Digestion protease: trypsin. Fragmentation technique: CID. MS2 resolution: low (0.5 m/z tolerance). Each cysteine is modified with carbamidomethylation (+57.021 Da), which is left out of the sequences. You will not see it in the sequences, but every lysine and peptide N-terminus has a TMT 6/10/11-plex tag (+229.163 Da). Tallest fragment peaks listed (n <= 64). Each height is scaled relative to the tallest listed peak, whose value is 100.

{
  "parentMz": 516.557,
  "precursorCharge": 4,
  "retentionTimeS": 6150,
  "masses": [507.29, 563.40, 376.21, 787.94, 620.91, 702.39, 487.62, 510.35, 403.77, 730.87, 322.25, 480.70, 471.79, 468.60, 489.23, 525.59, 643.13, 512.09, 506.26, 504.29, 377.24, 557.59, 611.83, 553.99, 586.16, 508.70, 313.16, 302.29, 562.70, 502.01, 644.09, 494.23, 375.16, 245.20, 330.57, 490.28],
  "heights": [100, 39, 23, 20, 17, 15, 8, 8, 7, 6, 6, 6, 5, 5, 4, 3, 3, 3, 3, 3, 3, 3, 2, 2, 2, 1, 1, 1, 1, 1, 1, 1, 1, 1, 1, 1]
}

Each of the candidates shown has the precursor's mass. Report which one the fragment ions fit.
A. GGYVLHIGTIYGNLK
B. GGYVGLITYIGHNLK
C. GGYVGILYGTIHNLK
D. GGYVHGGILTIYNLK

A fits best. b and y ions matched in the spectrum: 11 for A, 8 for B, 9 for C and 7 for D.

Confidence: confident
Fragment annotation: y1 (376.21); y1 isotope (377.24); b3 (507.29); y7-18^2+ (510.35); precursor-18^4+ (512.09); b10-18^2+ (611.83); b10^2+ (620.91); b11^2+ (702.39); b12^2+ (730.87); b13^2+ (787.94)